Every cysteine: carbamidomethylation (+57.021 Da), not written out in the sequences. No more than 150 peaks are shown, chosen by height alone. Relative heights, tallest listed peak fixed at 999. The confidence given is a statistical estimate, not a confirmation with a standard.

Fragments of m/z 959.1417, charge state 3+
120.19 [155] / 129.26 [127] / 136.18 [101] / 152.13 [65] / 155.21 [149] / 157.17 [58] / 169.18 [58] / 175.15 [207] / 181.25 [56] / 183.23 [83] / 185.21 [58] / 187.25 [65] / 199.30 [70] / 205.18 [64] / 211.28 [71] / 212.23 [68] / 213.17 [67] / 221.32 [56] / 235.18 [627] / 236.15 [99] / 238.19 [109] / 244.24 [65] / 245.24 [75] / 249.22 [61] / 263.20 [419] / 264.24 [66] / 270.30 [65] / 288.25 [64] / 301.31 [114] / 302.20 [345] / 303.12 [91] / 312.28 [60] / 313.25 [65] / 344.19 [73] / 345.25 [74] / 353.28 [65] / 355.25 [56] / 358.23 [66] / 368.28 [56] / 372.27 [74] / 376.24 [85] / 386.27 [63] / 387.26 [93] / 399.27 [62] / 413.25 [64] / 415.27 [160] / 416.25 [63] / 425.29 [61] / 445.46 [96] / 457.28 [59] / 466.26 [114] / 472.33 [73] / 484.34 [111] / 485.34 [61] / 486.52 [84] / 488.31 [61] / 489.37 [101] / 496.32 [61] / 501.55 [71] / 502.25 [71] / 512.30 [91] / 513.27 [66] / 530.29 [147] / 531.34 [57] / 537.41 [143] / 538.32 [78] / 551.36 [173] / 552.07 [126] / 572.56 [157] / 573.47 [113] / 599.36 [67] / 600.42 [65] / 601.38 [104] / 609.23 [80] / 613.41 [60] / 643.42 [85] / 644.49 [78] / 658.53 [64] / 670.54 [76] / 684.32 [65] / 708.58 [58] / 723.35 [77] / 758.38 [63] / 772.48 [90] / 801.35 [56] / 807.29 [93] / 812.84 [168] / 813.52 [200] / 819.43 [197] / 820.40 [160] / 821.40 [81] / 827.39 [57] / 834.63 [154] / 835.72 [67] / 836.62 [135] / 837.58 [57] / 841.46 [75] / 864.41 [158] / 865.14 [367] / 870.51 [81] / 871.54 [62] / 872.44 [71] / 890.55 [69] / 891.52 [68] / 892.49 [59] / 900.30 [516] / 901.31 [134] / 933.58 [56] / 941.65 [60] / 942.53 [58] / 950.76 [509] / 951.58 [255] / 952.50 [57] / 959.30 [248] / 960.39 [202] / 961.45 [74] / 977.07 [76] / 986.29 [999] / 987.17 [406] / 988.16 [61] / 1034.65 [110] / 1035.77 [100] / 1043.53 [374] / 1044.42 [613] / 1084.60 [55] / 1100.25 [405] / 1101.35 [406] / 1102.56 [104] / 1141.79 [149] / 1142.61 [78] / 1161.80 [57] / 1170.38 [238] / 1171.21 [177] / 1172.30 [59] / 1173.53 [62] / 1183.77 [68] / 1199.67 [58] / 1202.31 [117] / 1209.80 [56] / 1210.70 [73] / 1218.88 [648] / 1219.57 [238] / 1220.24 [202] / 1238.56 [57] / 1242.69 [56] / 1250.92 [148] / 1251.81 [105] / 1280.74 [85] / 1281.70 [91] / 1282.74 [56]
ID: DFLPGM[Oxidation]LDATAGGVVQADEQLLESARR (secure, 99%)
Modifications: oxidation on M6
Molecular formula: C122H199N35O43S
Calculated monoisotopic mass: 2874.4182 Da
Explained intensity: 31%
Bond coverage: 13 of 26
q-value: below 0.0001
Residues the ladder does not order: D1-F2, G12-D18, E19-E23, S24-R26
Peak labels: 120.19 imm. F, 175.15 y1, 235.18 a2, 263.20 b2, 358.23 b3-H2O, 376.24 b3, 489.37 y4, 512.30 b5-H2O, 530.29 b5, 531.34 b5 isotope, 551.36 y9++, 601.38 y5-NH3, 772.48 b7-H2O, 864.41 y16++, 900.30 y17++, 950.76 y18++, 986.29 y19++, 1043.53 y20++, 1100.25 y21++, 1101.35 y9, 1202.31 y23++, 1250.92 y24++

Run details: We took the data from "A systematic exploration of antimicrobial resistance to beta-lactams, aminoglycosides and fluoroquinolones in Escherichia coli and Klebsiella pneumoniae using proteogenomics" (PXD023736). Sample organism: Escherichia coli. Sample details: material: cell pellet; medium: Mueller-Hinton II broth; time: overnight culture. The proteins underwent trypsin digestion. Which instrument and fragmentation? Orbitrap Fusion Lumos and HCD. Fragment tolerance: 0.5 m/z.